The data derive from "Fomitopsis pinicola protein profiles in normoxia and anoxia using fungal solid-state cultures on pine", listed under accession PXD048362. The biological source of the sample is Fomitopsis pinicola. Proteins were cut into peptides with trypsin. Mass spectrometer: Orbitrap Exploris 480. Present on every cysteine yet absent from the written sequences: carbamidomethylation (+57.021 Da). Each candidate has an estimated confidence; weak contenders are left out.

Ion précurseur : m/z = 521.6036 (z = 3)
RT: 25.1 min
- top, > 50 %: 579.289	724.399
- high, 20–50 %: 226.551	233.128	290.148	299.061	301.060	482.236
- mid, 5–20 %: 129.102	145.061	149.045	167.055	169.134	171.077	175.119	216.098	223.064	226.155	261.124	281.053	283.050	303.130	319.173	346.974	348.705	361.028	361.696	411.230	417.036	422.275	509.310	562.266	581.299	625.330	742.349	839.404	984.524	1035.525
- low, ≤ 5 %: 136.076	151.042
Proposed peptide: SGASPKPVPYPYGSR
Confidence: very high
Chemical formula: C71H107N19O21 | Share of listed intensity explained: 66% | Bond coverage: 11 of 14 | Protein match: Glucose-6-phosphate 1-dehydrogenase (FOMPIDRAFT_1025831, S8F9M8) | Location: 458-472
Assignments:
- 136.08: Y immonium
- 145.06: b(2)
- 175.12: y(1)
- 216.10: b(3)
- 226.16: internal PK
- 233.13: internal PY-CO
- 261.12: internal PY
- 290.15: y(5)++
- 303.13: b(4)
- 319.17: y(3)
- 411.23: b(9)++
- 422.28: internal PKPV
- 482.24: y(4)
- 562.27: y(5)-NH3
- 579.29: y(5)
- 625.33: b(7)
- 724.40: b(8)
- 742.35: y(6)
- 839.40: y(7)
- 984.52: b(10)
- 1035.53: y(9)